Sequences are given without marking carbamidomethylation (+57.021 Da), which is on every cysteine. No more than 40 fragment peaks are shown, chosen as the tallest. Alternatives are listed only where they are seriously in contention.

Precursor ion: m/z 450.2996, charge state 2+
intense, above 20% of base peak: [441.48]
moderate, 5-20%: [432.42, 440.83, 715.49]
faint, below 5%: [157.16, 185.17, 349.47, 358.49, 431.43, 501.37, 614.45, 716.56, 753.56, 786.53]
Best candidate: LATLQLIK
Confidence in the match: secure
Other candidates: none in contention
Elemental formula: C42H78N10O11
Theoretical neutral mass: 898.5852 Da
Mass error: -0.6 ppm
Matched intensity: 90%
Cleavages seen: 5 of 7
Protein match: Probable M18 family aminopeptidase 1 (apeA, P0C925)
Location: 209-216
Precursor neutral mass: 898.585 Da
Marked peaks:
157.16 a2
185.17 b2
349.47 y6-H2O++
441.48 precursor-H2O++
501.37 y4
614.45 y5
715.49 y6
716.56 y6 13C
753.56 b7
786.53 y7

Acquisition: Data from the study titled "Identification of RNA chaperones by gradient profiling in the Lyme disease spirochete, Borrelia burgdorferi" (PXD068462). In terms of species, the sample is from Borreliella burgdorferi. Sample details: run type: fraction series; strain: B31-5A4; material: cell lysate; medium: BSK-II medium; extract: glycerol gradient 10-40% fraction; fraction: fraction 7. Proteolysis: trypsin. Instrument used: LTQ Orbitrap Velos. Fragmentation used: CID. MS2 resolution: low (0.5 m/z tolerance).